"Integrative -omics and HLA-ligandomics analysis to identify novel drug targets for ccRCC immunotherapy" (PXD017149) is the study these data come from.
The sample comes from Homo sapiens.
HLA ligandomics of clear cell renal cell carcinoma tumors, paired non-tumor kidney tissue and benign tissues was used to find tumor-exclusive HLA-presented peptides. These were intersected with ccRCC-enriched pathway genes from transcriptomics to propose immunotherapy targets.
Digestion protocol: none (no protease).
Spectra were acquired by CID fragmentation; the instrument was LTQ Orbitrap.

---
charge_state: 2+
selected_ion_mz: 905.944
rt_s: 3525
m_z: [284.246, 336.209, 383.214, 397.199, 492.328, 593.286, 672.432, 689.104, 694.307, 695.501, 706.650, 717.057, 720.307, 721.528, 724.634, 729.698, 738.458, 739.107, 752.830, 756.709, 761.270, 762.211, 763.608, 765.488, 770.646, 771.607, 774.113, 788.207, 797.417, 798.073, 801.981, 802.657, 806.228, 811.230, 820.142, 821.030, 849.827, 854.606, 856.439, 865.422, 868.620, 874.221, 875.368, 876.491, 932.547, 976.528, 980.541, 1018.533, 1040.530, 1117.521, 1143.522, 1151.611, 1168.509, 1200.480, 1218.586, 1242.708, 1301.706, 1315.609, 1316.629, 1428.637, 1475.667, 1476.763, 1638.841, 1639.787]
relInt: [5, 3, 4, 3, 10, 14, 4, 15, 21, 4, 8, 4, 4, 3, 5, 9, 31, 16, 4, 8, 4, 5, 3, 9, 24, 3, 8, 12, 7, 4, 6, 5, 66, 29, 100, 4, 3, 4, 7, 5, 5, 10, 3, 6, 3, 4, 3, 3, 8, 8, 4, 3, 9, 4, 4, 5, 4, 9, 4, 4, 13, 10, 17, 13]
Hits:
* VPADIFQM[Oxidation]QATTRYPG 90%
Modifications: oxidation on M8
Elemental formula: C80H123N21O25S
Calculated monoisotopic mass: 1809.8720 Da
Explained intensity: 11%
Backbone bonds with an ion: 6 of 15
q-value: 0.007
Measured neutral mass: 1809.873 Da
Residues the ladder does not order: P2-I5, Q7-A10, T12-Y14, P15-G16
What each peak is: 1638.841 -> b14; 593.286 -> y5; 1315.609 -> y11; 1168.509 -> y10; 1117.521 -> b10; 856.439 -> y15++; 1316.629 -> y11 13C; 1218.586 -> b11